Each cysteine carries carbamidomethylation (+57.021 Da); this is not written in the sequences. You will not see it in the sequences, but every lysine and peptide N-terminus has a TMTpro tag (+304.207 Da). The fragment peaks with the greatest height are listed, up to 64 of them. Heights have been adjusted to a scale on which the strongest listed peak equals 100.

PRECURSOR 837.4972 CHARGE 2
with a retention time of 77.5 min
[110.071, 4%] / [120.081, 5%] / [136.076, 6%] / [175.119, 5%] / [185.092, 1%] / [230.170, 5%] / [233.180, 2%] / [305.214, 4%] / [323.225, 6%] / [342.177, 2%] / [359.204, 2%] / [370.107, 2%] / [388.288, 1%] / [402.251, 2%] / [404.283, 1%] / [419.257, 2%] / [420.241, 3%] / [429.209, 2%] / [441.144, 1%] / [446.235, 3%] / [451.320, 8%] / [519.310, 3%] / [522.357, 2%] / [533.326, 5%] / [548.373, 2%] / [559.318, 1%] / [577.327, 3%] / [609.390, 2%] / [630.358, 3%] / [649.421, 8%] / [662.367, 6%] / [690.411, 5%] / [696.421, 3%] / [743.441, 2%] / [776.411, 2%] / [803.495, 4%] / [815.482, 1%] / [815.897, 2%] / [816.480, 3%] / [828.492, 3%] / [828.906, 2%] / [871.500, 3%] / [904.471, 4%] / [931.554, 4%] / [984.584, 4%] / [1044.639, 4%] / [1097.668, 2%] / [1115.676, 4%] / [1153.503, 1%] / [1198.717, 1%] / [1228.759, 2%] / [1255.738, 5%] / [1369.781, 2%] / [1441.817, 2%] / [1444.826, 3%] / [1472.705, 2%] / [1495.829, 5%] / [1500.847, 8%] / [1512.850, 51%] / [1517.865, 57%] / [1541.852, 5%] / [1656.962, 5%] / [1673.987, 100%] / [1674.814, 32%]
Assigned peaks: 175.12 [y1] | 305.21 [intact tag] | 342.18 [y3-NH3] | 359.20 [y3] | 419.26 [b1] | 429.21 [y4-NH3] | 446.24 [y4] | 559.32 [y5] | 577.33 [b3] | 630.36 [y6] | 690.41 [b4] | 743.44 [y7] | 803.50 [b5] | 828.49 [p-H2O(2+)] | 871.50 [y8] | 931.55 [b6] | 984.58 [y9] | 1044.64 [b7] | 1097.67 [y10] | 1115.68 [b8] | 1198.72 [y11] | 1228.76 [b9] | 1255.74 [y12] | 1673.99 [p]
Proposed peptide: NGTILQLAISPSR, near certain
Modifications: only the fixed ones | Theoretical neutral mass: 1672.9797 Da | Precursor mass error: +0.1 ppm | Bond coverage: 11 of 12 | Neutral mass: 1672.980 Da

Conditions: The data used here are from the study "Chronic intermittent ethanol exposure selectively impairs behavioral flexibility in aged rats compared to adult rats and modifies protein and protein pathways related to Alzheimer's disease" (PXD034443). Taxonomy: Rattus norvegicus. Conditions of this sample: material: hippocampus; time: young adult (8 weeks old at start); tmt mix: ethanol gavage and water gavage rats; fraction: 16. Digestion was done with trypsin. Mass spectrometer used: Q Exactive HF.